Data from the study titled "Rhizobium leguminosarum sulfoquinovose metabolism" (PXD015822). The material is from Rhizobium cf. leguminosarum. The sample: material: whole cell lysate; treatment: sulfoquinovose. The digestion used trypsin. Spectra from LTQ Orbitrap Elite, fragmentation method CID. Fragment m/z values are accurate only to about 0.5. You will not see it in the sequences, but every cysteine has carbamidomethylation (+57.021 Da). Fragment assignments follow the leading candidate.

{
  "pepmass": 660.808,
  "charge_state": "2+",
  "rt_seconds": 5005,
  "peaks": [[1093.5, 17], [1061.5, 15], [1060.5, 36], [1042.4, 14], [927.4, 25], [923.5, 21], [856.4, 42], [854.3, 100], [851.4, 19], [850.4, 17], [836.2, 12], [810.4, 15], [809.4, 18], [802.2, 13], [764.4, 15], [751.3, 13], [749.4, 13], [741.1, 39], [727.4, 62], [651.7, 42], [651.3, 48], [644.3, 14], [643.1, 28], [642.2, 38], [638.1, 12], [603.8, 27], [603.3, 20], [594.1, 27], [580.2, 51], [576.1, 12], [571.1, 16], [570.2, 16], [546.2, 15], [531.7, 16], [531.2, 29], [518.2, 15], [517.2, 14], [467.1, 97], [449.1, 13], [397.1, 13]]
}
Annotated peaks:
* 467.1 = y4
* 580.2 = y5 +L
* 727.4 = y6 +F
* 856.4 = y7 +E
* 927.4 = y8 +A
* 1042.4 = y9 +D
* 603.3 = y10^2+ +Y
* 594.1 = b5
* 741.1 = b6 +F
* 854.3 = b7 +L
* 576.1 = b5-H2O
* 836.2 = b7-H2O
* 651.7 = prec-H2O^2+
Proposed peptides:
1) DYDAEFLPTIH, 99%
Elemental formula: C61H85N13O20; Calculated mass: 1319.6034 Da; Matched intensity: 51%; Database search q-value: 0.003; Neutral mass: 1319.601 Da